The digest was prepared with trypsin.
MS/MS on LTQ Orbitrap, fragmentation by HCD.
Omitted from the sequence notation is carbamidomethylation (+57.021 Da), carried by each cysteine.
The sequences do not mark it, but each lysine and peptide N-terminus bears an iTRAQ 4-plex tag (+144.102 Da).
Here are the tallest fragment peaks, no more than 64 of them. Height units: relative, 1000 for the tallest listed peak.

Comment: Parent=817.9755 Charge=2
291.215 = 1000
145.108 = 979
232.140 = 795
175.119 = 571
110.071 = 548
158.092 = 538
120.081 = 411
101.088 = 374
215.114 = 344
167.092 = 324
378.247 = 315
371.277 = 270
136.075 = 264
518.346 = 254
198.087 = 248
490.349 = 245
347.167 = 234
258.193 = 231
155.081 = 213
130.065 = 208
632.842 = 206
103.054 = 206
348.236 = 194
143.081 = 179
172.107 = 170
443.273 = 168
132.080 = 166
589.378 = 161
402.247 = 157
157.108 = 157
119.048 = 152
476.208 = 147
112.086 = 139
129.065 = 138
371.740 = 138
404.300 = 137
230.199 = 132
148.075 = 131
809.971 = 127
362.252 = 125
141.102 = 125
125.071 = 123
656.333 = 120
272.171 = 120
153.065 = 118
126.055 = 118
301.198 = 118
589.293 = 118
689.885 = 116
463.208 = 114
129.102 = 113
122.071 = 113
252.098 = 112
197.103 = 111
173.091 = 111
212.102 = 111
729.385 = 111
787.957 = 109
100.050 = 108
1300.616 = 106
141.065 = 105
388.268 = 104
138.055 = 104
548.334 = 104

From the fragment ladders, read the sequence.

Since the precursor at m/z 817.9755 has charge 2+, its neutral mass is 1633.936 Da.

y series, read from the C-terminus, beginning at water plus a proton (19.018):
y1 175.119: +156.101 = R
y2 232.140: +57.021 = G
y3 347.167: +115.027 = D
y4 476.208: +129.041 = E
y5 589.293: +113.085 = L/I
Delta mass, final y ion to intact peptide (MH+): 1045.65 = an unassigned stretch

b ladder from the N-terminus, baseline proton = 1.007:
b1 258.193: +257.186 = L/I with the terminal +144.10
b2 371.277: +113.084 = L/I
b3 518.346: +147.069 = F
b4 589.378: +71.032 = A

From b 589.378, y 589.293 and the neutral mass: 457.28 = an unassigned stretch

Sequence with mass gaps: LLFA<457.28>LEDGR. L = Leu or Ile.

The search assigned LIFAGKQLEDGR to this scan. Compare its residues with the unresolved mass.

GK[iTRAQ4plex]Q weighs 457.277, for the gap of 457.28.
The peptide's calculated mass is 1633.940 Da.

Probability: 99%
Fragment assignments: 112.086 [imm. R-NH3], 120.081 [imm. F], 145.108 [cleaved tag], 157.108 [y1-H2O], 158.092 [y1-NH3], 175.119 [y1], 215.114 [y2-NH3], 230.199 [a1], 232.140 [y2], 258.193 [b1], 347.167 [y3], 371.277 [b2], 476.208 [y4], 490.349 [a3], 518.346 [b3], 548.334 [internal FAGK], 589.293 [y5], 589.378 [b4], 632.842 [y10^2]